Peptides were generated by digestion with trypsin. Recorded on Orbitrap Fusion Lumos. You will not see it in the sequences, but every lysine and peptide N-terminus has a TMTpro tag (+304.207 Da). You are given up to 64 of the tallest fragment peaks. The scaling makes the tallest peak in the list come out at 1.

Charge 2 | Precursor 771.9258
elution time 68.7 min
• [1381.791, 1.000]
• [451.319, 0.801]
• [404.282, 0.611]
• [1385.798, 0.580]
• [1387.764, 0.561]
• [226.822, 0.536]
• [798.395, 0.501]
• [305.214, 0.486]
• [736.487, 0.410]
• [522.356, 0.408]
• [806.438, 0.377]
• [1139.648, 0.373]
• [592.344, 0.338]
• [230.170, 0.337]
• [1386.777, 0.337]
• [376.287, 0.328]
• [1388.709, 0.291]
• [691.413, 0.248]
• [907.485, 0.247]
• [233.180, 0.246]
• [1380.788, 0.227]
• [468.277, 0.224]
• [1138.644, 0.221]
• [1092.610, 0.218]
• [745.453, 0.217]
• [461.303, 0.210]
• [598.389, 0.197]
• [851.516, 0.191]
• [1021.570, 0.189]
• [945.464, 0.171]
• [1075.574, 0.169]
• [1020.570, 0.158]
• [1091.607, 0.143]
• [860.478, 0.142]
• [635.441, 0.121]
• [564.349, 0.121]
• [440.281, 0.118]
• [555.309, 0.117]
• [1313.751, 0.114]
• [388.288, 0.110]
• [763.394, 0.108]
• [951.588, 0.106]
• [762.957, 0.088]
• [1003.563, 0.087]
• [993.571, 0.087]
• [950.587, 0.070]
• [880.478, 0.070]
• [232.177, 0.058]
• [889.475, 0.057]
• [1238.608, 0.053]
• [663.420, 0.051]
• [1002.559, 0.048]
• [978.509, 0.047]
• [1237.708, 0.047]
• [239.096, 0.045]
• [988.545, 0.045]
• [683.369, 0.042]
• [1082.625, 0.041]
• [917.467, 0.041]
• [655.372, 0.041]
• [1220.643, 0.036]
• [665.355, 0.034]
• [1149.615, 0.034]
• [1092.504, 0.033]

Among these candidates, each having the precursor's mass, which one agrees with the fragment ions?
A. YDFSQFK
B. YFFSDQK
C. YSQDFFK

YSQDFFK, candidate C. Counting the matched b and y ions gives 5 for A, 3 for B and 11 for C.

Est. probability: 0.99
Identified fragments: 305.214: intact tag | 440.281: a1 | 451.319: y1 | 468.277: b1 | 555.309: b2 | 598.389: y2 | 655.372: a3 | 665.355: b3-H2O | 683.369: b3 | 745.453: y3 | 798.395: b4 | 860.478: y4 | 917.467: a5 | 945.464: b5 | 988.545: y5 | 1075.574: y6